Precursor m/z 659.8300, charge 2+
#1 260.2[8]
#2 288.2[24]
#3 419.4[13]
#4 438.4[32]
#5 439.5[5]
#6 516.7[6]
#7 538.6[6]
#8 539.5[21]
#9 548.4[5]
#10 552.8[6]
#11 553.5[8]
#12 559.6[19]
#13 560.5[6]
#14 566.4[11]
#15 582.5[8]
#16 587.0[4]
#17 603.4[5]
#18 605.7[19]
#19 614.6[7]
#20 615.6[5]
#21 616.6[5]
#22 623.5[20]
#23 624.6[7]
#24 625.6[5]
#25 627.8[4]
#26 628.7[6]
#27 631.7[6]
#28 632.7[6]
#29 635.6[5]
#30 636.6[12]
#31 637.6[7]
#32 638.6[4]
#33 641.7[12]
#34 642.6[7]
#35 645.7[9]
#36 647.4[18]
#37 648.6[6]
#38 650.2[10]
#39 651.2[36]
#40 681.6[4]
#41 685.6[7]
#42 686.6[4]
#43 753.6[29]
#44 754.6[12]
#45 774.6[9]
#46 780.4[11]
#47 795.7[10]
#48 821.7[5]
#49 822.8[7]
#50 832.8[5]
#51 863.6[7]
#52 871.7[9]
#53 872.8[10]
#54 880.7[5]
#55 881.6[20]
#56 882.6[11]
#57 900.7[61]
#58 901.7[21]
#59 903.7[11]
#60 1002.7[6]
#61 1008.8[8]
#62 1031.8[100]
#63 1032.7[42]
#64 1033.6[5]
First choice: TWMFVDTPPPK (prob. 0.99)
Elemental formula: C63H91N13O16S
Precursor mass error: +2.0 ppm
Backbone bonds with an ion: 5 of 10
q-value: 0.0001
Stretches of unproven order: T1-W2, V5-D6, P8-K11
Fragment ions:
| m/z | ion |
|---|---|
| 260.2 | a2 |
| 288.2 | b2 |
| 419.4 | b3 |
| 438.4 | y4 |
| 439.5 | y4 isotope |
| 539.5 | y5 |
| 548.4 | b4-H2O |
| 566.4 | b4 |
| 647.4 | b5-H2O |
| 648.6 | b5-H2O isotope |
| 651.2 | parent-H2O²⁺ |
| 753.6 | y7 |
| 754.6 | y7 isotope |
| 780.4 | b6 |
| 863.6 | b7-H2O |
| 881.6 | b7 |
| 882.6 | b7 isotope |
| 900.7 | y8 |
| 901.7 | y8 isotope |
| 1031.8 | y9 |
| 1032.7 | y9 isotope |

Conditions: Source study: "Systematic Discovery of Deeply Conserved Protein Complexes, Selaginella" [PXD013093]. The sample was prepared from Selaginella moellendorffii. The sample: run type: fraction series; material: green tissue; extract: native protein extract, size exclusion chromatography; fraction: SEC fraction 26. Proteolytic enzyme: trypsin. Instrument: Orbitrap Fusion Lumos. Fragments were measured at unit resolution, so match them within 0.5 m/z.